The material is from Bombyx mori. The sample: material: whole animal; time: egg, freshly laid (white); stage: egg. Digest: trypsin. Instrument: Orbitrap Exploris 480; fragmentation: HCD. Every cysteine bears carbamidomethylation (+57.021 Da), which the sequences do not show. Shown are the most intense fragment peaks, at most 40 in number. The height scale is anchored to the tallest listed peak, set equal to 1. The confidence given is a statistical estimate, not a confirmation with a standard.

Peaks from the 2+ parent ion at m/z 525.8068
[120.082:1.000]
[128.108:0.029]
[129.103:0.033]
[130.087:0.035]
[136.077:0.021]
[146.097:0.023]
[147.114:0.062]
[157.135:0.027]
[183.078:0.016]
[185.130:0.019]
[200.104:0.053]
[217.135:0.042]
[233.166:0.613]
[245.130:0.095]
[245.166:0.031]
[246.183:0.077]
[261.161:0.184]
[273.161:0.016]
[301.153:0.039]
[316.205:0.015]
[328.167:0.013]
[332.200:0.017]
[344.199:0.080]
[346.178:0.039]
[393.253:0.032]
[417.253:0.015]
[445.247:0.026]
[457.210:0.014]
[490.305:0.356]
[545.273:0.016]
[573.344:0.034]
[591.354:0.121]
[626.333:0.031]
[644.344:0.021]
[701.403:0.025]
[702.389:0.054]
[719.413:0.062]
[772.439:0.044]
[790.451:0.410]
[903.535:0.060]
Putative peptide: FLAQTPFVK
Match confidence: 0.99
Other candidates: none
PTMs: none; Calculated mass: 1049.5910 Da; Precursor mass error: +7.7 ppm; Explained intensity: 94%; Termini: one end was not made by the enzyme
Fragment matches:
| m/z | ion |
|---|---|
| 120.08 | imm(F) |
| 129.10 | y1-18 |
| 130.09 | y1-17 |
| 147.11 | y1 |
| 157.14 | int. LA-28 |
| 185.13 | int. LA |
| 200.10 | int. AQ |
| 217.14 | int. PF-28 |
| 233.17 | a2 |
| 245.13 | int. PF |
| 246.18 | y2 |
| 261.16 | b2 |
| 301.15 | int. AQT |
| 328.17 | int. TPF-18 |
| 332.20 | b3 |
| 344.20 | int. PFV |
| 346.18 | int. TPF |
| 393.25 | y3 |
| 445.25 | int. TPFV |
| 490.31 | y4 |
| 573.34 | y5-18 |
| 591.35 | y5 |
| 701.40 | y6-18 |
| 702.39 | y6-17 |
| 719.41 | y6 |
| 772.44 | y7-18 |
| 790.45 | y7 |
| 903.54 | y8 |